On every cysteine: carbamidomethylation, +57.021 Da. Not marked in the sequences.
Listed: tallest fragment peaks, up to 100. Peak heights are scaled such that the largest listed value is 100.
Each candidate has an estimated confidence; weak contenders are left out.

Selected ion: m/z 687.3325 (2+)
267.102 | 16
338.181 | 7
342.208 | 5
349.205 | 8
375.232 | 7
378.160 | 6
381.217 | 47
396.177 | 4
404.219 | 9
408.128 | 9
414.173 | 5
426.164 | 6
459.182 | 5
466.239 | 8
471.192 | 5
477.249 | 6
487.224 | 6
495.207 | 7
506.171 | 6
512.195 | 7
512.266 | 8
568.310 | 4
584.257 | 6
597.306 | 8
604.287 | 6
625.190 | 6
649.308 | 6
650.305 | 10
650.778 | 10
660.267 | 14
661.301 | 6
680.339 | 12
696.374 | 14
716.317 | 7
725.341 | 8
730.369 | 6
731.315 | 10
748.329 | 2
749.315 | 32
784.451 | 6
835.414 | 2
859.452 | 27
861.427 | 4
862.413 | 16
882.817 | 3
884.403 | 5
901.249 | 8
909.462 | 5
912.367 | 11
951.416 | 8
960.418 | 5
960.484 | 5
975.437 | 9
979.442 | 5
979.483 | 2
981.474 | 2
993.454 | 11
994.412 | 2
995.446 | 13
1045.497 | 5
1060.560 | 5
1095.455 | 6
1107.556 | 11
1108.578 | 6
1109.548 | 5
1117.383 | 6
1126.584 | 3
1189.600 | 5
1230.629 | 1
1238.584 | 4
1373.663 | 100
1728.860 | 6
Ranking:
  HEFTYALMPHK (prob. 99%)
Formula: C64H92N16O16S | Monoisotopic mass: 1372.6598 Da | Error: -6.8 ppm | Share of listed intensity explained: 50% | Bonds covered: 7 of 10 | Protein: Alpha-mannosidase 2C1 (Man2c1, Q91W89) | Position in protein: 901-911 | Organism: Mus musculus | Observed mass: 1372.650 Da | Residues the ladder does not order: H1-E2, P9-K11
Labelled peaks:
267.102 b2
378.160 internal EFT
381.217 y3
414.173 b3
512.266 y4
660.267 b5-H2O
696.374 y6
731.315 b6-H2O
749.315 b6
859.452 y7
862.413 b7
960.484 y8
975.437 b8-H2O
993.454 b8
1107.556 y9
1373.663 precursor

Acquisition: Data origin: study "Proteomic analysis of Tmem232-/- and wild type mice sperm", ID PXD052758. Material from Mus musculus was analysed. enzyme=trypsin. Instrument: timsTOF Pro. Fragment m/z values are singly charged equivalents where a charge could be assigned, and as recorded otherwise.